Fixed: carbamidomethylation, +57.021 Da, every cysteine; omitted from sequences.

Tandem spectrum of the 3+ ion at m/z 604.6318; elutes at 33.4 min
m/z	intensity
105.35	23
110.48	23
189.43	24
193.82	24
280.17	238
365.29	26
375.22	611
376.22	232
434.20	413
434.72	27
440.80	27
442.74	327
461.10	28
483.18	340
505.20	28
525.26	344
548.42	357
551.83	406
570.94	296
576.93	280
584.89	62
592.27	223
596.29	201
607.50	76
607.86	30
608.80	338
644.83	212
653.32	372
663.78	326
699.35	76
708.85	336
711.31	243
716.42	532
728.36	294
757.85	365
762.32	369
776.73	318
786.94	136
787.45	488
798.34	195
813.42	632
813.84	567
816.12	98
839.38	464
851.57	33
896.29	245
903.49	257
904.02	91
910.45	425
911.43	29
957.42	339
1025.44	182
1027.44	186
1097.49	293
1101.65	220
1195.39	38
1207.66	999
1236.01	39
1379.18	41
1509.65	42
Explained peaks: y3 +IDK = 375.22, y6 +LEV = 716.42, y7 +A = 787.45, y12 2+ = 608.80, y16 2+ = 813.42, b5 = 525.26, b6 +A = 596.29, b9 +DAG = 839.38, b11 +AD = 1025.44, y8-H2O 2+ = 442.74, y14-H2O 2+ = 699.35
Rank 1: ADPIQADAGADALEVIDK (confidence 90%)
Elemental formula: C77H126N20O30
Calculated mass: 1810.8949 Da
Mass error: -11.7 ppm
Bond coverage: 7 of 17
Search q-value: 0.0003
Protein: Succinate dehydrogenase [ubiquinone] flavoprotein subunit, mitochondrial (PDIGIT_LOCUS4577, A0A9W4XH75)
Taxon: Periconia digitata
Observed mass: 1810.874 Da
Stretches of unproven order: A1-D2, P3-Q5, D7-G9, A10-D11, L13-V15, I16-K18

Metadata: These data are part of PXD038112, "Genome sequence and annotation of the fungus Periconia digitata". The sample derives from Periconia digitata. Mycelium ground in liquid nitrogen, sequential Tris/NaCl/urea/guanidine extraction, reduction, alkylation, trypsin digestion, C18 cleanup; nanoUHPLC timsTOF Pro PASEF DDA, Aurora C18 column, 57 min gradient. Sample details: strain: Y3 (CNCM I-4278); material: mycelium. Protease: trypsin. Spectra were acquired on timsTOF Pro.